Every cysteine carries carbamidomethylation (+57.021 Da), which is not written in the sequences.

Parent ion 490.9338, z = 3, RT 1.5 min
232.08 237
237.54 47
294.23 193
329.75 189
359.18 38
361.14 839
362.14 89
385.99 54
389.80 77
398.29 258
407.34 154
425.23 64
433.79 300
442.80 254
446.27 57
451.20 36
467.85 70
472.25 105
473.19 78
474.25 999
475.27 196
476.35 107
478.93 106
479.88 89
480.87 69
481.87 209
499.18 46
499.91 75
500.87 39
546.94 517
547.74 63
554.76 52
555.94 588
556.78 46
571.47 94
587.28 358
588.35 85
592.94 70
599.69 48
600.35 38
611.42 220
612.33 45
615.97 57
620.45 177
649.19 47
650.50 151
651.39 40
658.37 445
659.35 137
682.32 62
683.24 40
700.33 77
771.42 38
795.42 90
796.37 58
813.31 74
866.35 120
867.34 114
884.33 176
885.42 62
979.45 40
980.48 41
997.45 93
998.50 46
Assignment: GNTGE[+14.0157]NLLALLEGR
ID confidence: uncertain, 60%
Not ruled out: something else (uncertain, 40%)
Measured neutral mass: 1469.780 Da
Peaks accounted for: 474.25 [y4] | 361.14 [y3] | 555.94 [b11^2] | 546.94 [b11-18^2] | 658.37 [y6] | 587.28 [y5] | 433.79 [b9-18^2 or y8-18^2] | 398.29 [b8-18^2] | 442.80 [b9^2 or y8^2] | 232.08 [y2] | 611.42 [b12-18^2] | 475.27 [y4 13C] | 294.23 [y5^2 or b6^2] | 329.75 [y6^2] | 620.45 [b12^2] | 884.33 [b9] | 407.34 [b8^2] | 650.50 [y12^2] | 659.35 [y6 13C] | 866.35 [b9-18] | 571.47 [y10^2] | 997.45 [b10] | 362.14 [y3 13C] | 588.35 [y5 13C] | 700.33 [b7] | 813.31 [b8] | 885.42 [b9 13C] | 499.18 [b10^2] | 979.45 [b10-18] | 771.42 [y7]

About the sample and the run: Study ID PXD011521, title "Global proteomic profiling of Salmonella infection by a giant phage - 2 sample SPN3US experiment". Protein digestion was performed with trypsin. The experiment used LTQ Orbitrap Velos as its mass spectrometer. Fragment m/z values are accurate only to about 0.5.